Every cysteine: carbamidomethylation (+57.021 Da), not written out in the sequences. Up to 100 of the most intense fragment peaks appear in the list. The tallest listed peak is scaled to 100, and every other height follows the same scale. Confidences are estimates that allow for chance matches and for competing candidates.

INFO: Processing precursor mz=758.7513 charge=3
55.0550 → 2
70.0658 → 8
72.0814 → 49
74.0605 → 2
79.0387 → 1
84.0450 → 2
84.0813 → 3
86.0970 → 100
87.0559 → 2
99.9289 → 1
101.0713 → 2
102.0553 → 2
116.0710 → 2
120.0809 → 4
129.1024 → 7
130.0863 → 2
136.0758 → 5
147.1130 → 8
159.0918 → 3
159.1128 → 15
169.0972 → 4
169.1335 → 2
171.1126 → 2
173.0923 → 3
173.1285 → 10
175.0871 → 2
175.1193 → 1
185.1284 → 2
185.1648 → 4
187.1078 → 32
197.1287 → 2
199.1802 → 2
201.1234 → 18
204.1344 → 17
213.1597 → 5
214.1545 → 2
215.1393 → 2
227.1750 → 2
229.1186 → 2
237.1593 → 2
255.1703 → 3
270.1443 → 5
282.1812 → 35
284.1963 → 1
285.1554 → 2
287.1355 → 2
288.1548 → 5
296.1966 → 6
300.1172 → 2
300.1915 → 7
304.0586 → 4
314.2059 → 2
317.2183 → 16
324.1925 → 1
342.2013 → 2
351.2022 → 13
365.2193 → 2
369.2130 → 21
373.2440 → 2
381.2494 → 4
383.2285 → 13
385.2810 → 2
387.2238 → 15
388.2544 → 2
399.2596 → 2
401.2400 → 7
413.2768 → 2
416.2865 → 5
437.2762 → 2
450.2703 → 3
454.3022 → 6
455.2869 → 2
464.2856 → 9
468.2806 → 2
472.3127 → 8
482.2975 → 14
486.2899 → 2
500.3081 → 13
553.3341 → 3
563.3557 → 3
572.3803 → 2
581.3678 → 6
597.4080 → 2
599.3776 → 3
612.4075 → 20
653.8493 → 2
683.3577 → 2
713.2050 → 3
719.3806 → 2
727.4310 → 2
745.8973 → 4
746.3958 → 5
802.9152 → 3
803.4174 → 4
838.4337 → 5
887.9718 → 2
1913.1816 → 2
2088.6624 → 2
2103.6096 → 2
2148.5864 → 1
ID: VSLSLVANPSHLEAEDPVVLGK
Reliability: near certain, 99%
Mods: none | Chemical formula: C101H168N26O33 | Precursor error: +2.4 ppm | Matched intensity: 79% | Cleavages seen: 14 of 21 | Source protein: 2-oxoglutarate dehydrogenase, mitochondrial (CNAG_03674, J9VKN8) | Taxon: Cryptococcus neoformans | Measured neutral mass: 2273.232 Da
Interpreted peaks: 70.0658 imm(P), 72.0814 imm(V), 74.0605 y1++, 84.0450 imm(E-H2O), 84.0813 imm(K-NH3), 86.0970 imm(L/I), 87.0559 imm(N), 102.0553 imm(E), 129.1024 y1-H2O, 130.0863 y1-NH3, 147.1130 y1, 159.1128 y3++, 169.0972 b2-H2O, 169.1335 int(PV-CO), 171.1126 int(VA), 173.1285 int(SL-CO), 185.1648 int(LV-CO), 187.1078 b2, 197.1287 int(PV), 201.1234 int(SL), 204.1344 y2, 213.1597 int(LV), 270.1443 int(SLS-H2O), 282.1812 b3-H2O, 284.1963 int(LVA), 285.1554 int(VAN), 288.1548 int(SLS), 296.1966 int(PVV), 300.1915 b3, 314.2059 int(LSL), 317.2183 y3, 369.2130 b4-H2O, 387.2238 b4, 399.2596 y4-NH3, 401.2400 int(SLSL), 413.2768 int(LSLV), 416.2865 y4, 472.3127 a5, 482.2975 b5-H2O, 500.3081 b5, 581.3678 b6-H2O, 599.3776 b6, 612.4075 y6, 653.8493 y12++, 727.4310 y7, 745.8973 y14++, 746.3958 y14++ 13C, 802.9152 y15++, 803.4174 y15++ 13C, 838.4337 y16++, 887.9718 y17++

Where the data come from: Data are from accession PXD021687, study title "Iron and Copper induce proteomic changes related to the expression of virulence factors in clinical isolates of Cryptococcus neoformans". Source organism: Cryptococcus neoformans VNI. Sample details: strain: clinical isolate 2807 (VNI); material: cytoplasmic protein extract of yeast cells; medium: minimal medium. Proteins were cut into peptides with trypsin. Run on Q Exactive HF.